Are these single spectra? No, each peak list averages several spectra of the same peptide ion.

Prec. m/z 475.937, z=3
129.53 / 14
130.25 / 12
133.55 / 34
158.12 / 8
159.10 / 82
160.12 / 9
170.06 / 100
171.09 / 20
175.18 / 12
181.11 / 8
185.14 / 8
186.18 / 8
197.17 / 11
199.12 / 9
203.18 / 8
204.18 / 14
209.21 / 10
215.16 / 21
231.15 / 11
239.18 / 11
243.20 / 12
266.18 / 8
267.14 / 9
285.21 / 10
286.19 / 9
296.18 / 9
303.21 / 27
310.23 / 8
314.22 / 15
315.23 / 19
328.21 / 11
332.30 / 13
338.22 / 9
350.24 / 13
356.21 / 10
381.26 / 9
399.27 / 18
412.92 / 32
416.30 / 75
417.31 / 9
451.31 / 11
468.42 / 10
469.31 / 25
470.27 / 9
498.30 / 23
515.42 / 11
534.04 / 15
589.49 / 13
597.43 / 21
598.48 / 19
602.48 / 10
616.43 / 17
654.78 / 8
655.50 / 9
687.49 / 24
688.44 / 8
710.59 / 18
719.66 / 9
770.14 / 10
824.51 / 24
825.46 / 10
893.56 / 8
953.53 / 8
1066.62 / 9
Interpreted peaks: 158.12 y(1)-17 | 175.18 y(1) | 215.16 y(2)-17 | 285.21 y(3)-18 | 303.21 y(3) | 381.26 b(3)-18 | 399.27 b(3) | 412.92 b(7)^2+ | 416.30 y(4) | 417.31 y(4) isotope | 498.30 b(4) | 515.42 y(5) | 597.43 b(5) | 602.48 y(6) | 710.59 b(6) | 824.51 b(7) | 825.46 b(7) isotope | 893.56 b(8)-18
Possible identities:
#1 NFHVVLNSVIAGR - 0.99
Modifications: none | Elemental formula: C64H104N20O17

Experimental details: Organism of origin: Zea mays. Fragmentation mode: HCD. MS2 resolution: low (0.5 m/z tolerance).